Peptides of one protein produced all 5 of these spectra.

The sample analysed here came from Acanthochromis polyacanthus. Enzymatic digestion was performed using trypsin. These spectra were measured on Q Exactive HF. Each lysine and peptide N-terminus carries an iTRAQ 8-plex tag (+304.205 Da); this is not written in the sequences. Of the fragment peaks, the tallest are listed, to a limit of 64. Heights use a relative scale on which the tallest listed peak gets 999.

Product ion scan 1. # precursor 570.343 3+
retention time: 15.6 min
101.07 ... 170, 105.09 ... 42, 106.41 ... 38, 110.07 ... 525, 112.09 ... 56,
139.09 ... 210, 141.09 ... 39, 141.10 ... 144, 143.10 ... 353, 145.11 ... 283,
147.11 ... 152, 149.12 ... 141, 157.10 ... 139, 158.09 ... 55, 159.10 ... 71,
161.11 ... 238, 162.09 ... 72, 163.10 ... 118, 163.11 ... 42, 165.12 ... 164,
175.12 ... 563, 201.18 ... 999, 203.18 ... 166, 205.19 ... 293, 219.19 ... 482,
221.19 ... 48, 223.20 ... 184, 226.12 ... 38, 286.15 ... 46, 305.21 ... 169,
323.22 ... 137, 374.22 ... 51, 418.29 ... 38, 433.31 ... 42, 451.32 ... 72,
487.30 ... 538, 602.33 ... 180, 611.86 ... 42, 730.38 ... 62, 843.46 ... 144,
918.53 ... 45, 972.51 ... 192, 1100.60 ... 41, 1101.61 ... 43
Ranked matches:
1) KELQDIAQR [very strong, 99%]
Assignments:
101.07 ... 170 imm(Q), 105.09 ... 42 unassigned, 106.41 ... 38 unassigned, 110.07 ... 525 unassigned, 112.09 ... 56 imm(R-NH3),
139.09 ... 210 unassigned, 141.09 ... 39 unassigned, 141.10 ... 144 unassigned, 143.10 ... 353 unassigned, 145.11 ... 283 unassigned,
147.11 ... 152 unassigned, 149.12 ... 141 unassigned, 157.10 ... 139 unassigned, 158.09 ... 55 y(1)-NH3, 159.10 ... 71 unassigned,
161.11 ... 238 unassigned, 162.09 ... 72 unassigned, 163.10 ... 118 unassigned, 163.11 ... 42 unassigned, 165.12 ... 164 unassigned,
175.12 ... 563 y(1), 201.18 ... 999 unassigned, 203.18 ... 166 unassigned, 205.19 ... 293 unassigned, 219.19 ... 482 unassigned,
221.19 ... 48 unassigned, 223.20 ... 184 unassigned, 226.12 ... 38 unassigned, 286.15 ... 46 y(2)-NH3, 305.21 ... 169 unassigned,
323.22 ... 137 unassigned, 374.22 ... 51 y(3), 418.29 ... 38 unassigned, 433.31 ... 42 unassigned, 451.32 ... 72 unassigned,
487.30 ... 538 y(4), 602.33 ... 180 y(5), 611.86 ... 42 b(5)++, 730.38 ... 62 y(6), 843.46 ... 144 y(7),
918.53 ... 45 unassigned, 972.51 ... 192 y(8), 1100.60 ... 41 unassigned, 1101.61 ... 43 unassigned

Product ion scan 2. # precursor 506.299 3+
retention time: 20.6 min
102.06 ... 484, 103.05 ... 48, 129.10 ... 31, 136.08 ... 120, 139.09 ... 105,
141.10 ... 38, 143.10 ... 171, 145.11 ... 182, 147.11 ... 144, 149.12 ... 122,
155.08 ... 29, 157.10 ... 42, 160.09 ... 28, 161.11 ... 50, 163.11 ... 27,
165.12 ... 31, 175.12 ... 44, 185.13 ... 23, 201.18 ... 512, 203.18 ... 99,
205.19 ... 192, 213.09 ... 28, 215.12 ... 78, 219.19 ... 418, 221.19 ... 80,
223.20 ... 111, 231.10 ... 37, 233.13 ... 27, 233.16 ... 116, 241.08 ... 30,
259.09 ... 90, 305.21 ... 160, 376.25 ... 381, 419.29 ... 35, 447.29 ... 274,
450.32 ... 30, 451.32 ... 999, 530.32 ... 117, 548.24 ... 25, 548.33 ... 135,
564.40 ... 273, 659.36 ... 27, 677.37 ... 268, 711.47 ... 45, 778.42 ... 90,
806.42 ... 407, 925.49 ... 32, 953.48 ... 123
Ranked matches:
1) AATEEFIK [very strong, 99%]
Assignments:
102.06 ... 484 imm(E), 103.05 ... 48 unassigned, 129.10 ... 31 unassigned, 136.08 ... 120 unassigned, 139.09 ... 105 unassigned,
141.10 ... 38 unassigned, 143.10 ... 171 unassigned, 145.11 ... 182 unassigned, 147.11 ... 144 unassigned, 149.12 ... 122 unassigned,
155.08 ... 29 unassigned, 157.10 ... 42 unassigned, 160.09 ... 28 unassigned, 161.11 ... 50 unassigned, 163.11 ... 27 unassigned,
165.12 ... 31 unassigned, 175.12 ... 44 unassigned, 185.13 ... 23 unassigned, 201.18 ... 512 unassigned, 203.18 ... 99 unassigned,
205.19 ... 192 unassigned, 213.09 ... 28 int(TE-H2O), 215.12 ... 78 unassigned, 219.19 ... 418 unassigned, 221.19 ... 80 unassigned,
223.20 ... 111 unassigned, 231.10 ... 37 int(TE), 233.13 ... 27 unassigned, 233.16 ... 116 unassigned, 241.08 ... 30 int(EE-H2O),
259.09 ... 90 int(EE), 305.21 ... 160 cleaved tag, 376.25 ... 381 b(1), 419.29 ... 35 a(2), 447.29 ... 274 b(2),
450.32 ... 30 unassigned, 451.32 ... 999 y(1), 530.32 ... 117 b(3)-H2O, 548.24 ... 25 unassigned, 548.33 ... 135 b(3),
564.40 ... 273 y(2), 659.36 ... 27 b(4)-H2O, 677.37 ... 268 b(4), 711.47 ... 45 y(3), 778.42 ... 90 a(5),
806.42 ... 407 b(5), 925.49 ... 32 a(6), 953.48 ... 123 b(6)

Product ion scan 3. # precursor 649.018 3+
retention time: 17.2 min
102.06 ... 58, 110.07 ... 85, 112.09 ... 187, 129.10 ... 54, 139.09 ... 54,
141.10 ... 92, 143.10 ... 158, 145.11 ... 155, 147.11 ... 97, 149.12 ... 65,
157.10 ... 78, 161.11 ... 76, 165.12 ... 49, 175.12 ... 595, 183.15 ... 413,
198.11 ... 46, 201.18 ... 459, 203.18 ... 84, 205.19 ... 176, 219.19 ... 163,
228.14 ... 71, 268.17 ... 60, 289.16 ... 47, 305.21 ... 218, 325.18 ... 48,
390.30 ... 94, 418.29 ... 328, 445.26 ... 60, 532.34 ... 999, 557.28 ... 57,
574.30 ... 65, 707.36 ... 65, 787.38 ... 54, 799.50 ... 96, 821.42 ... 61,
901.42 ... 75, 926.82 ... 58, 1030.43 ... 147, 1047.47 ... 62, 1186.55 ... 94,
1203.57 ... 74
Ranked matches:
1) LNPIGVENTEENRR [very strong, 99%]
Assignments:
102.06 ... 58 imm(E), 110.07 ... 85 unassigned, 112.09 ... 187 imm(R-NH3), 129.10 ... 54 int(GV-CO), 139.09 ... 54 unassigned,
141.10 ... 92 unassigned, 143.10 ... 158 unassigned, 145.11 ... 155 unassigned, 147.11 ... 97 unassigned, 149.12 ... 65 unassigned,
157.10 ... 78 int(GV), 161.11 ... 76 unassigned, 165.12 ... 49 unassigned, 175.12 ... 595 y(1), 183.15 ... 413 unassigned,
198.11 ... 46 unassigned, 201.18 ... 459 unassigned, 203.18 ... 84 unassigned, 205.19 ... 176 unassigned, 219.19 ... 163 unassigned,
228.14 ... 71 unassigned, 268.17 ... 60 int(PIG), 289.16 ... 47 unassigned, 305.21 ... 218 cleaved tag, 325.18 ... 48 unassigned,
390.30 ... 94 a(1), 418.29 ... 328 b(1), 445.26 ... 60 y(3), 532.34 ... 999 b(2), 557.28 ... 57 y(4)-NH3,
574.30 ... 65 y(4), 707.36 ... 65 y(12)++, 787.38 ... 54 y(6)-NH3, 799.50 ... 96 b(5), 821.42 ... 61 unassigned,
901.42 ... 75 y(7)-NH3, 926.82 ... 58 unassigned, 1030.43 ... 147 unassigned, 1047.47 ... 62 y(8), 1186.55 ... 94 y(10)-NH3,
1203.57 ... 74 y(10)

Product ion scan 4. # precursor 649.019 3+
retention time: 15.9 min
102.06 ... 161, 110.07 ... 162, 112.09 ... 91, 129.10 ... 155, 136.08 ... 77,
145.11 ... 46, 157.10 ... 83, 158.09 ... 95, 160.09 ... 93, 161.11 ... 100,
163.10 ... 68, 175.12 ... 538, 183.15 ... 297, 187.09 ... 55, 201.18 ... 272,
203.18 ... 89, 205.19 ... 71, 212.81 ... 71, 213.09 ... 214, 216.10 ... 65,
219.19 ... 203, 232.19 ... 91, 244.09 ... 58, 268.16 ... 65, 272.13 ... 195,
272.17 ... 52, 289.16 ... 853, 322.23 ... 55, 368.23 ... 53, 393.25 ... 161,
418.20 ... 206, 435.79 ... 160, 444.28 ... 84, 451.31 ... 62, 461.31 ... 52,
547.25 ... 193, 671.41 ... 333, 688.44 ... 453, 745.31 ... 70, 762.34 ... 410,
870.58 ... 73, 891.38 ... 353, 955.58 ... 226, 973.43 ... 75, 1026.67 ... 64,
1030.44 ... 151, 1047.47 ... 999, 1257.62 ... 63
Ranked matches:
1) RLNPIGVENTEENR [very strong, 99%]
Assignments:
102.06 ... 161 imm(E), 110.07 ... 162 unassigned, 112.09 ... 91 imm(R-NH3), 129.10 ... 155 int(GV-CO), 136.08 ... 77 unassigned,
145.11 ... 46 unassigned, 157.10 ... 83 int(GV), 158.09 ... 95 y(1)-NH3, 160.09 ... 93 unassigned, 161.11 ... 100 unassigned,
163.10 ... 68 unassigned, 175.12 ... 538 y(1), 183.15 ... 297 unassigned, 187.09 ... 55 unassigned, 201.18 ... 272 unassigned,
203.18 ... 89 unassigned, 205.19 ... 71 unassigned, 212.81 ... 71 unassigned, 213.09 ... 214 unassigned, 216.10 ... 65 int(NT),
219.19 ... 203 unassigned, 232.19 ... 91 unassigned, 244.09 ... 58 int(EN), 268.16 ... 65 int(PIG), 272.13 ... 195 y(2)-NH3,
272.17 ... 52 unassigned, 289.16 ... 853 y(2), 322.23 ... 55 unassigned, 368.23 ... 53 unassigned, 393.25 ... 161 b(4)++,
418.20 ... 206 y(3), 435.79 ... 160 unassigned, 444.28 ... 84 unassigned, 451.31 ... 62 unassigned, 461.31 ... 52 b(1),
547.25 ... 193 y(4), 671.41 ... 333 b(3)-NH3, 688.44 ... 453 b(3), 745.31 ... 70 y(6)-NH3, 762.34 ... 410 y(6),
870.58 ... 73 unassigned, 891.38 ... 353 y(7), 955.58 ... 226 b(6), 973.43 ... 75 y(8)-NH3, 1026.67 ... 64 unassigned,
1030.44 ... 151 y(9)-NH3, 1047.47 ... 999 y(9), 1257.62 ... 63 y(11)

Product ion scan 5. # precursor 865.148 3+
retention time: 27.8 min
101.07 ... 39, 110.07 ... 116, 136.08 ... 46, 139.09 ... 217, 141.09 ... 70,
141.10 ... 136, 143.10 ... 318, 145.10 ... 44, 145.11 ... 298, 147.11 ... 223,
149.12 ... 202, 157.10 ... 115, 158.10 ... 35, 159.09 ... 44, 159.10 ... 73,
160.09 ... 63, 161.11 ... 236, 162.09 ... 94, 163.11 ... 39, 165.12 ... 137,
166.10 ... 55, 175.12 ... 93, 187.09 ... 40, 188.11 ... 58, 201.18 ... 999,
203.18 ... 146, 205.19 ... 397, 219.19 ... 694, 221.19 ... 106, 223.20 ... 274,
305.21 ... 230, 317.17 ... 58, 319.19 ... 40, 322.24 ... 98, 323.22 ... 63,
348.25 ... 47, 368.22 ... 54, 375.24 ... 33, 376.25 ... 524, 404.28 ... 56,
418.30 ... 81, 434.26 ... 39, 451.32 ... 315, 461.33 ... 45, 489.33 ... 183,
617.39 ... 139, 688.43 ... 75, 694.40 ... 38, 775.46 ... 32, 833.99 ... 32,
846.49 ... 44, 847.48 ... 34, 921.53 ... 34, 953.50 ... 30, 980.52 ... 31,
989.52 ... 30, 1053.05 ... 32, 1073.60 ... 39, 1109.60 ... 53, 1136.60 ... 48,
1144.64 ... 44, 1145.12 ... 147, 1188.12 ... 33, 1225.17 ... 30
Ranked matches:
1) ALQASALNAWRGELNNEK [very strong, 99%]
Assignments:
101.07 ... 39 imm(Q), 110.07 ... 116 unassigned, 136.08 ... 46 unassigned, 139.09 ... 217 unassigned, 141.09 ... 70 unassigned,
141.10 ... 136 unassigned, 143.10 ... 318 unassigned, 145.10 ... 44 unassigned, 145.11 ... 298 unassigned, 147.11 ... 223 unassigned,
149.12 ... 202 unassigned, 157.10 ... 115 unassigned, 158.10 ... 35 unassigned, 159.09 ... 44 imm(W), 159.10 ... 73 unassigned,
160.09 ... 63 unassigned, 161.11 ... 236 unassigned, 162.09 ... 94 unassigned, 163.11 ... 39 unassigned, 165.12 ... 137 unassigned,
166.10 ... 55 unassigned, 175.12 ... 93 unassigned, 187.09 ... 40 unassigned, 188.11 ... 58 unassigned, 201.18 ... 999 unassigned,
203.18 ... 146 unassigned, 205.19 ... 397 unassigned, 219.19 ... 694 unassigned, 221.19 ... 106 unassigned, 223.20 ... 274 unassigned,
305.21 ... 230 cleaved tag, 317.17 ... 58 unassigned, 319.19 ... 40 unassigned, 322.24 ... 98 unassigned, 323.22 ... 63 unassigned,
348.25 ... 47 a(1), 368.22 ... 54 unassigned, 375.24 ... 33 unassigned, 376.25 ... 524 b(1), 404.28 ... 56 unassigned,
418.30 ... 81 unassigned, 434.26 ... 39 unassigned, 451.32 ... 315 y(1), 461.33 ... 45 a(2), 489.33 ... 183 b(2),
617.39 ... 139 b(3), 688.43 ... 75 b(4), 694.40 ... 38 y(3), 775.46 ... 32 b(5), 833.99 ... 32 unassigned,
846.49 ... 44 b(6), 847.48 ... 34 unassigned, 921.53 ... 34 y(5), 953.50 ... 30 y(14)++, 980.52 ... 31 y(15)-NH3++,
989.52 ... 30 unassigned, 1053.05 ... 32 y(16)++, 1073.60 ... 39 unassigned, 1109.60 ... 53 y(17)++, 1136.60 ... 48 unassigned,
1144.64 ... 44 unassigned, 1145.12 ... 147 unassigned, 1188.12 ... 33 unassigned, 1225.17 ... 30 unassigned

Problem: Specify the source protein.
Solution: Fructose-bisphosphate aldolase (A0A3Q1ERN4).

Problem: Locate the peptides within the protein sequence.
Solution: KELQDIAQR (14-22), RLNPIGVENTEENR (43-56), LNPIGVENTEENRR (44-57), ALQASALNAWRGELNNEK (305-322), AATEEFIK (323-330).

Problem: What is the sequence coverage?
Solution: 50 of 363 residues covered (14%).